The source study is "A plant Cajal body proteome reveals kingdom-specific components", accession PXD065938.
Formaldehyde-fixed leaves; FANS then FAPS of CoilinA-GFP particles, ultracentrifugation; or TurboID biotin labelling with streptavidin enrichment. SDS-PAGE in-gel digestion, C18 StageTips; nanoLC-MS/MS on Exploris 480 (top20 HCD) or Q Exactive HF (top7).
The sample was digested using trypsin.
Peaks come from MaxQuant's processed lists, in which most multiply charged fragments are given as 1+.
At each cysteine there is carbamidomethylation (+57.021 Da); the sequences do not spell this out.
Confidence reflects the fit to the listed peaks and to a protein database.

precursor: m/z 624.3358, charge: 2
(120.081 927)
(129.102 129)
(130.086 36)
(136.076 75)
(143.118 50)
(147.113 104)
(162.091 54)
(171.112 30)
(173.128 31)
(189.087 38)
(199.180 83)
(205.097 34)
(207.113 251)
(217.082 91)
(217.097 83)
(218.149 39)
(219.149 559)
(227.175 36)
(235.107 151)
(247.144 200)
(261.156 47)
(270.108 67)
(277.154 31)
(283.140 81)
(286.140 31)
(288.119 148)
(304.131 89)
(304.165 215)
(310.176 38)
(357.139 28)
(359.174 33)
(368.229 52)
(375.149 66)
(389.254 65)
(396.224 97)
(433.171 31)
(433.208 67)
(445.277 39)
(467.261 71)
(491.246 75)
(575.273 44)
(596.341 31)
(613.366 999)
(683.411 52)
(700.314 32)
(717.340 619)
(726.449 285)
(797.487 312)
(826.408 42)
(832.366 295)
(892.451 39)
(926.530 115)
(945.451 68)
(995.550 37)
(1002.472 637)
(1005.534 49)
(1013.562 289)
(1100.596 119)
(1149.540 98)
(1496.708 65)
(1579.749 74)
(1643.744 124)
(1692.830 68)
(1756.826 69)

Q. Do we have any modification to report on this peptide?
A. No, there is none to report.

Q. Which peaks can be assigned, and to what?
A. imm(F) at 120.081 | y1-H2O at 129.102 | y1-NH3 at 130.086 | y1 at 147.113 | int. SE-CO at 189.087 | a2 at 207.113 | int. SE at 217.082 | b2-H2O at 217.097 | y2 at 218.149 | b2 at 235.107 | int. SEA-H2O at 270.108 | int. PAN at 283.140 | int. SEA at 288.119 | b3-H2O at 304.131 | int. SSEA at 375.149 | int. LPAN at 396.224 | b4-H2O at 433.171 | y4 at 445.277 | int. PANIA at 467.261 | y6-NH3 at 596.341 | y6 at 613.366 | y7 at 726.449 | y8 at 797.487 | y9 at 926.530 | y10-H2O at 995.550 | y10 at 1013.562 | y11 at 1100.596

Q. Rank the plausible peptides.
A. FSSEALPANIAK, very strong, 99%

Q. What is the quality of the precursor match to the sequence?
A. Theoretical m/z 624.3352; mass error +1.0 ppm.